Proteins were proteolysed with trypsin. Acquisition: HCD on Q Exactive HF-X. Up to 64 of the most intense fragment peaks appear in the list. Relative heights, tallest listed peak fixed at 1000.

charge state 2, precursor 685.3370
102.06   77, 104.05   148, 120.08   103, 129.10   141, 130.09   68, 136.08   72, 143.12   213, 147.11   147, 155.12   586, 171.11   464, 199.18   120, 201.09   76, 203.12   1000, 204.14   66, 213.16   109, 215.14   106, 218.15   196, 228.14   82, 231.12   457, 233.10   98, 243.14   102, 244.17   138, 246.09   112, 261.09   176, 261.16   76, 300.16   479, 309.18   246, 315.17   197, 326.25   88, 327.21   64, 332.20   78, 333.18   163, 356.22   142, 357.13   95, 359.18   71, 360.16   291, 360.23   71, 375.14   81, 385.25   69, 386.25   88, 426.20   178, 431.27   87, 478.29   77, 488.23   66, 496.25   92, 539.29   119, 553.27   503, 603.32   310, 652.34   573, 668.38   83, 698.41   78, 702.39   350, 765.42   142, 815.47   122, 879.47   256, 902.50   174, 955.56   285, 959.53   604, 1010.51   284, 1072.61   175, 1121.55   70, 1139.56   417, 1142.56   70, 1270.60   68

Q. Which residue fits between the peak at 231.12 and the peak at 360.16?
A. The interval measures 129.04 and matches glutamate (E), residue mass 129.04.

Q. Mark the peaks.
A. 147.11 (y1), 218.15 (y2), 333.18 (y3), 496.25 (y4), 553.27 (y5), 652.34 (y6), 765.42 (y7), 879.47 (y8), 1010.51 (y9), 1139.56 (y10), 1270.60 (y11), 231.12 (b2), 360.16 (b3), 129.10 (y1-H2O), 130.09 (y1-NH3), 315.17 (y3-H2O), 1121.55 (y10-H2O), 203.12 (a2), 213.16 (IV internal), 228.14 (NI internal), 233.10 (ME-CO internal), 246.09 (MN internal), 261.09 (ME internal), 327.21 (NIV internal), 357.13 (EMN-H2O internal), 359.18 (MNI internal), 375.14 (EMN internal), 488.23 (EMNI internal), 102.06 (imm E), 104.05 (imm M), 136.08 (imm Y)

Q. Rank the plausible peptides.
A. VMEMNIVGYDAK
Confidence in the match: 0.99
Runners-up: none

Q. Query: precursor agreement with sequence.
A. With a calculated m/z of 685.3282, the error comes to +12.9 ppm.

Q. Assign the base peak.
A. m/z 203.12 represents a2, namely the first 2 residues (VM), charge 1+, minus CO.

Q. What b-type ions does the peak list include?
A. b2 and b3.

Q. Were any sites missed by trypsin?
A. It has none.